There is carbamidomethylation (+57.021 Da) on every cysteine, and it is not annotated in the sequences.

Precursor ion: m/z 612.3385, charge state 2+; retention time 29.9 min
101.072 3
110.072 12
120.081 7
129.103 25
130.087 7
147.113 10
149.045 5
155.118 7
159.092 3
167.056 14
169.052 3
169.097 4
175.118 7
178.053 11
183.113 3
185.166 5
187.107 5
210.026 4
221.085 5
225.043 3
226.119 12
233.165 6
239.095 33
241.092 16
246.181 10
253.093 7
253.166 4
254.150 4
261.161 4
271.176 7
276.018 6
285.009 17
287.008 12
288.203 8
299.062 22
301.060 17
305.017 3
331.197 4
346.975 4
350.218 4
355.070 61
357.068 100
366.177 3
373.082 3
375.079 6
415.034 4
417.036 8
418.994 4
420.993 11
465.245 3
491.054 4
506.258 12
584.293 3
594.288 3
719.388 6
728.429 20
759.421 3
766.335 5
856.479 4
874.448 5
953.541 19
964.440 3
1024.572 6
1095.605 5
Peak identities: y1 +K 147.113 | y2 +V 246.181 | y7 759.421 | y8 +D 874.448 | y9++ +H 506.258 | b3 +LVH 350.218 | b4 +D 465.245 | y1-H2O 129.103 | y1-NH3 130.087 | a2 185.166 | H immonium 110.072
Proposed sequence: LVHDIVEGDVK
Match probability: 0.90
Other possibilities: -
PTMs: none | Calculated mass: 1222.6558 Da | Precursor mass error: +5.5 ppm | Organism: Chlamydomonas reinhardtii | Observed mass: 1222.662 Da | Residues whose order the peaks leave open: L1-V2, I5-D9

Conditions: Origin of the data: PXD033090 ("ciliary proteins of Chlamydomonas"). Species sampled: Chlamydomonas reinhardtii. Sample conditions: strain: 21gr (CC-1690, mt+); genotype: wild type; material: cilia. Cleaved with trypsin. MS instrument: Q Exactive HF | fragmentation: HCD.